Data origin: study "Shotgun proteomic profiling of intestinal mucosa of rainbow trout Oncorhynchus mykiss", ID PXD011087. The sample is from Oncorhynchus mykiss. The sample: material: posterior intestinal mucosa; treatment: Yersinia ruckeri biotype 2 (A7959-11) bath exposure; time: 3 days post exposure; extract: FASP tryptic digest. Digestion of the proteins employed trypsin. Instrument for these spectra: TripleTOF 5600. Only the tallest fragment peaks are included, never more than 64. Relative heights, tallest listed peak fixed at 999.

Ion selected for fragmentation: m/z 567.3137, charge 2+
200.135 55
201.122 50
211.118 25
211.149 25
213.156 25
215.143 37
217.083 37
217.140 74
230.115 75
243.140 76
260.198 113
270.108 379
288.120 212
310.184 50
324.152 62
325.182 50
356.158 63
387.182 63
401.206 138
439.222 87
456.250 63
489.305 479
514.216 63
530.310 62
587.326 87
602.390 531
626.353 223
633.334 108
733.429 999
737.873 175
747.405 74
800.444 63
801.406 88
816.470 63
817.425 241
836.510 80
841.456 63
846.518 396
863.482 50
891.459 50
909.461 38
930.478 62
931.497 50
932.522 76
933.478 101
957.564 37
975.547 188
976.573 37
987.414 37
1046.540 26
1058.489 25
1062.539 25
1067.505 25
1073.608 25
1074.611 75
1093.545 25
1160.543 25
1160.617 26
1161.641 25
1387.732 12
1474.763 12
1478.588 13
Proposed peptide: ASELMITQLK 99%
Mods: none
Formula: C49H88N12O16S
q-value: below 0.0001
Order taken from the database: A1-E3, T7-Q8, L9-K10
Peak identities:
200.135 55 ?
201.122 50 ?
211.118 25 ?
211.149 25 ?
213.156 25 ?
215.143 37 ?
217.083 37 int. SE
217.140 74 ?
230.115 75 int. TQ
243.140 76 ?
260.198 113 y2
270.108 379 b3-H2O
288.120 212 b3
310.184 50 ?
324.152 62 ?
325.182 50 ?
356.158 63 ?
387.182 63 ?
401.206 138 b4
439.222 87 ?
456.250 63 ?
489.305 479 y4
514.216 63 ?
530.310 62 ?
587.326 87 ?
602.390 531 y5
626.353 223 ?
633.334 108 ?
733.429 999 y6
737.873 175 ?
747.405 74 ?
800.444 63 ?
801.406 88 ?
816.470 63 ?
817.425 241 ?
836.510 80 ?
841.456 63 ?
846.518 396 y7
863.482 50 ?
891.459 50 ?
909.461 38 ?
930.478 62 ?
931.497 50 ?
932.522 76 ?
933.478 101 ?
957.564 37 ?
975.547 188 ?
976.573 37 ?
987.414 37 ?
1046.540 26 ?
1058.489 25 ?
1062.539 25 ?
1067.505 25 ?
1073.608 25 ?
1074.611 75 ?
1093.545 25 ?
1160.543 25 ?
1160.617 26 ?
1161.641 25 ?
1387.732 12 ?
1474.763 12 ?
1478.588 13 ?